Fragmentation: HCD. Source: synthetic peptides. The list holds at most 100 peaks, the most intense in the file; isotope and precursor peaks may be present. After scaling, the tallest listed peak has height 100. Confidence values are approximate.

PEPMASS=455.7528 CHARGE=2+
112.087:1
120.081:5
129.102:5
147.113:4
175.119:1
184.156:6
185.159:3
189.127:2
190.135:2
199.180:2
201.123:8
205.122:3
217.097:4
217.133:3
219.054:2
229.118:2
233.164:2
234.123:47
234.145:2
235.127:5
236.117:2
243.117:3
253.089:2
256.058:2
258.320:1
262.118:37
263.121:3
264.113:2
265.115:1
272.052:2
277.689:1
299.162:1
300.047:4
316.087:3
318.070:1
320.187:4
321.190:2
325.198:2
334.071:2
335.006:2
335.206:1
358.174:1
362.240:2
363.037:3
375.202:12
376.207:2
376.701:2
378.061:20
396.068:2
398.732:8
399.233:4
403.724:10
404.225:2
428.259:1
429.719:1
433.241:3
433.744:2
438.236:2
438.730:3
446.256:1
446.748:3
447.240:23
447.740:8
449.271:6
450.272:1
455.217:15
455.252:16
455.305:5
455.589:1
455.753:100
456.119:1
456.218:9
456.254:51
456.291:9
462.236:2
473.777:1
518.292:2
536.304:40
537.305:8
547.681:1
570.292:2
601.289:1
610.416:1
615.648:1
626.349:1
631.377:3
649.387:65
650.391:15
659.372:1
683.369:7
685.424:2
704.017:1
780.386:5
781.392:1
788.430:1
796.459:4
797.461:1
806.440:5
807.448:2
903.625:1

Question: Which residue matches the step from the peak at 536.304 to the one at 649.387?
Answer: Delta = 113.083; match: leucine or isoleucine (L/I) (residue mass 113.084).

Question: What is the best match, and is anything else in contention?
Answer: {"NFISSKSK": "99%"}

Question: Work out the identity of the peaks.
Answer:
147.113	y1
234.145	y2
362.240	y3
449.271	y4
536.304	y5
649.387	y6
325.198	y6^2
796.459	y7
398.732	y7^2
262.118	b2
375.202	b3
462.236	b4
129.102	y1-H2O
518.292	y5-H2O
631.377	y6-H2O
358.174	b3-NH3
234.123	a2
446.748	precursor-H2O^2
447.240	precursor-NH3^2
455.753	precursor^2
201.123	int. IS
120.081	imm. F
235.127	a2 iso1
263.121	b2 iso1
376.207	b3 iso1
399.233	y7^2 iso1
447.740	precursor-NH3^2 iso1
450.272	y4 iso1
456.254	precursor^2 iso1
537.305	y5 iso1
650.391	y6 iso1
797.461	y7 iso1

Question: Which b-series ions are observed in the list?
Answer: b2, b3 and b4.

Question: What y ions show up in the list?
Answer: y1, y2, y3, y4, y5, y6 and y7.